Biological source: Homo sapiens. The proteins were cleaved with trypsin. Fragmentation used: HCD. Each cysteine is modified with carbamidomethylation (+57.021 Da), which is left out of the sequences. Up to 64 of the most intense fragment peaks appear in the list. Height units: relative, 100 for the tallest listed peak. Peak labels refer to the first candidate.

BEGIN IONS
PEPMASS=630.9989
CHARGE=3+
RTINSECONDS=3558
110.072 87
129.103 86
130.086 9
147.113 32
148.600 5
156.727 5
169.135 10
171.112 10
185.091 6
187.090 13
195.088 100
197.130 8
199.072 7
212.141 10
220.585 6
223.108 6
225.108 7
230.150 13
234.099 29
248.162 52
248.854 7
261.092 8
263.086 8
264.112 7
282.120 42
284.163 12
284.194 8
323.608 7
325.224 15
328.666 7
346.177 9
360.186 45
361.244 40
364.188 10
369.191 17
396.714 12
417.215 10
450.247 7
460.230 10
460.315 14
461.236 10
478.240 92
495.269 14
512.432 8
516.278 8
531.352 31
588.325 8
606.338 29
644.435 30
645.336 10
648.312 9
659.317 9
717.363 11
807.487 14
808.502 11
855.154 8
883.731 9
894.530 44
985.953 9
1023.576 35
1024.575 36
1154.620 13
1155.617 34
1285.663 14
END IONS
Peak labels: 147.113 y1 | 248.162 y2 | 361.244 y3 | 460.315 y4 | 531.352 y5 | 644.435 y6 | 894.530 y8 | 1023.576 y9 | 1154.620 y10 | 1285.663 y11 | 195.088 b2 | 282.120 b3 | 478.240 b5 | 606.338 b6 | 369.191 b7(2+) | 129.103 y1-18 | 130.086 y1-17 | 230.150 y2-18 | 264.112 b3-18 | 460.230 b5-18 | 588.325 b6-18 | 360.186 b7-18(2+) | 450.247 a5 | 169.135 int. PV-28 | 171.112 int. AV | 185.091 int. SP | 197.130 int. PV | 261.092 int. ME | 263.086 int. MM | 284.163 int. SPV | 325.224 int. PVK | 346.177 int. SYI-18 | 364.188 int. SYI | 110.072 imm. H | 1024.575 y9 13C
Sequences that fit:
- HGSPVKMMESYIAVLTK (prob. 0.99)
PTMs: none; Elemental formula: C84H139N21O24S2; Matched intensity: 77%